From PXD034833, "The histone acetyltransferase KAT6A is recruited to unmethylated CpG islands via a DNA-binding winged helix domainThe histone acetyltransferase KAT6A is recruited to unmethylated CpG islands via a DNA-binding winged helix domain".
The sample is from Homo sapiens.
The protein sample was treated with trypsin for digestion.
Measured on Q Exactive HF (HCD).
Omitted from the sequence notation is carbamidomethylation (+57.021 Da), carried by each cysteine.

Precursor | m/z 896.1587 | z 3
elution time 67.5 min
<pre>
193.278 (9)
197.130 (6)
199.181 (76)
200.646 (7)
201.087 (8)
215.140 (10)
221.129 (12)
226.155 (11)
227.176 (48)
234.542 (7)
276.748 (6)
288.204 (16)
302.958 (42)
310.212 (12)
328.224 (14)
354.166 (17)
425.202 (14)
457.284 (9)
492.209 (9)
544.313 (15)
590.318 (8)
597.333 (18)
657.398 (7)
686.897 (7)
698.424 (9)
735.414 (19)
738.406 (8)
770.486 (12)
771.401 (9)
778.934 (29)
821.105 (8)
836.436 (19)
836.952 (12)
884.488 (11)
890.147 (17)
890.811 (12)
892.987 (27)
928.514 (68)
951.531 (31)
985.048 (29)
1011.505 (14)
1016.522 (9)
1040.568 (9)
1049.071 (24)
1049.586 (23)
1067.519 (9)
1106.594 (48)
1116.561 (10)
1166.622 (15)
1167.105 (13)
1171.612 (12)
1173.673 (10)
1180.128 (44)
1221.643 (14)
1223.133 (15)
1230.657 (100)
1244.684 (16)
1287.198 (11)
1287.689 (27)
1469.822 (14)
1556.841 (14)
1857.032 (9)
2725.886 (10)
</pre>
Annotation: internal LT-H2O (197.130), a(2) (199.181), internal LT (215.140), internal PK (226.155), b(2) (227.176), b(3)-H2O (310.212), b(3) (328.224), y(4) (457.284), internal TFDQ (492.209), y(5) (544.313), b(5) (590.318), y(6) (657.398), y(13)++ (686.897), y(14)++ (735.414), y(7) (770.486), y(15)++ (778.934), y(16)++ (836.436), b(8)-H2O (884.488), precursor-H2O+++ (890.147), y(17)++ (892.987), y(18)++ (928.514), y(19)++ (985.048), y(20)-NH3++ (1040.568), y(20)++ (1049.071), y(21)++ (1106.594), y(22)-NH3++ (1171.612), y(22)++ (1180.128), y(23)-H2O++ (1221.643), y(23)++ (1230.657), y(12) (1244.684), y(24)++ (1287.198), y(24)++ iso1 (1287.689), y(14) (1469.822), y(15) (1556.841)
Top hit: ILTFDQLALDSPKGCGTVLLSGPRK, probability 0.99
PTMs: only the fixed ones | Elemental formula: C119H200N32O36S | Bond coverage: 17 of 24 | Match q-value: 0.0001